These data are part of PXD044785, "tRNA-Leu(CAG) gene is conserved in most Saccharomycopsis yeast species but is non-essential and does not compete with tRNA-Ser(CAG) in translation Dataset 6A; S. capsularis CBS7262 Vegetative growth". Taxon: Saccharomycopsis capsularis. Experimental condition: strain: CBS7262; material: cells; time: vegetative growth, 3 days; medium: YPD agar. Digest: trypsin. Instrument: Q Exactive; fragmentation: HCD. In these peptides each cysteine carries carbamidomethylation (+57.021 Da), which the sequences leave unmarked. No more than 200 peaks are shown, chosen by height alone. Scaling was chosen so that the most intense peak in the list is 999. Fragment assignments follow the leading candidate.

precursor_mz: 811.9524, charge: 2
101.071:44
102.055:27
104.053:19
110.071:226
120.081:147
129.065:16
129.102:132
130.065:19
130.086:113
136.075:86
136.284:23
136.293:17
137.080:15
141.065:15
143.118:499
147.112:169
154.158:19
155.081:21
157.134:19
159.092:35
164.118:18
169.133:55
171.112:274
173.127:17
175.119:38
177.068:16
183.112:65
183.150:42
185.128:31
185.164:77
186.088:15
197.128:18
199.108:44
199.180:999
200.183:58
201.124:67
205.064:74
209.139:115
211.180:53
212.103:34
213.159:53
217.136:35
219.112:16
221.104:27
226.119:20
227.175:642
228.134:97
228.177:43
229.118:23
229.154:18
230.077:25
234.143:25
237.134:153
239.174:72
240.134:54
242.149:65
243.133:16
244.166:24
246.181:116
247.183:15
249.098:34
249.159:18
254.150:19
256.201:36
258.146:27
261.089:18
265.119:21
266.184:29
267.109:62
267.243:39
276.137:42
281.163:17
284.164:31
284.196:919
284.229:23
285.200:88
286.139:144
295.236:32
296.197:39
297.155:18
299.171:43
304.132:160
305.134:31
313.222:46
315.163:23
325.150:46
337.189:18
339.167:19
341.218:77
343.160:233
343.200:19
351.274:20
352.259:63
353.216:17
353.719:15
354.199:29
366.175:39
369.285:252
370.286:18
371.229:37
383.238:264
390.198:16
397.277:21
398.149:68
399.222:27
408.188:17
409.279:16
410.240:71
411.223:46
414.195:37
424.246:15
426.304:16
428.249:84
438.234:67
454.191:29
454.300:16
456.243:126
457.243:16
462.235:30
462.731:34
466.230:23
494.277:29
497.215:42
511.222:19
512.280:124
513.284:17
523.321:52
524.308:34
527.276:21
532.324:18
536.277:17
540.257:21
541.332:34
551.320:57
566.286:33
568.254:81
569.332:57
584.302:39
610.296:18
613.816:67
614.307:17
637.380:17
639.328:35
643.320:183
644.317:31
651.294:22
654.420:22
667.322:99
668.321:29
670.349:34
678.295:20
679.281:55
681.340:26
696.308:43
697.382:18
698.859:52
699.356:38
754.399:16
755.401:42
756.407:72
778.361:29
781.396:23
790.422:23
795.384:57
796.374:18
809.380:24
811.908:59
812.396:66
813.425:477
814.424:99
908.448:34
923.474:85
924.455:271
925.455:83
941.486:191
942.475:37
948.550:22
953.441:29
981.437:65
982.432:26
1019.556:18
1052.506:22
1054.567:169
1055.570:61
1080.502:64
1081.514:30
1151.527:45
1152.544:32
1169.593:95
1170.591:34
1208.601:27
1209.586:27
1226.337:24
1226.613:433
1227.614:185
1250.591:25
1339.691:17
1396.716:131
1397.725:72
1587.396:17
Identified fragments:
imm. Q 101.071
imm. E 102.055
imm. M 104.053
imm. H 110.071
y1-H2O 129.102
y1-NH3 130.086
int. LG-CO 143.118
y1 147.112
int. LG 171.112
int. QG 186.088
a2 199.180
a2 iso1 200.183
int. DI-CO 201.124
int. HV-CO 209.139
b2 227.175
int. GIG 228.134
b2 iso1 228.177
int. DI 229.118
y2-NH3 229.154
int. HV 237.134
int. IQ 242.149
y2 246.181
y2 iso1 247.183
int. EH-H2O 249.098
a3 256.201
int. ME 261.089
b3-H2O 266.184
int. EH 267.109
b3 284.196
b3 iso1 285.200
int. IGD 286.139
int. IQG 299.171
int. LGIG 341.218
int. GIGD 343.160
int. EHV 366.175
a4 369.285
a4 iso1 370.286
y3 383.238
b4 397.277
int. MEH 398.149
int. IGDI 399.222
int. GDIQ 414.195
a5 426.304
b5 454.300
y8-H2O 2+ 462.235
y8-NH3 2+ 462.731
y4-H2O 494.277
int. MEHV 497.215
y4 512.280
y4 iso1 513.284
a6 541.332
b6-H2O 551.320
b6 569.332
y11 2+ 613.816
y5 643.320
y12 2+ 670.349
y13 2+ 698.859
y13 2+ iso1 699.356
y14 2+ 755.401
y6 756.407
y8-H2O 923.474
y8-NH3 924.455
y8-NH3 iso1 925.455
y8 941.486
y9 1054.567
y9 iso1 1055.570
y10 1169.593
y10 iso1 1170.591
y11-H2O 1208.601
y11-NH3 1209.586
y11 1226.613
y11 iso1 1227.614
y12 1339.691
y13 1396.716
y13 iso1 1397.725
Assignment: LLGIGDIQGLMEHVK
Match probability: 0.99
Not ruled out: -
Molecular formula: C72H123N19O21S | Theoretical neutral mass: 1621.8862 Da | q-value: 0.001 | Protein match: Signal recognition particle 54 kDa protein (DASC09_024530, A0AAV5QLT4) | Residues: 294-308 | Measured neutral mass: 1621.890 Da | Residues whose order the peaks leave open: Q8-G9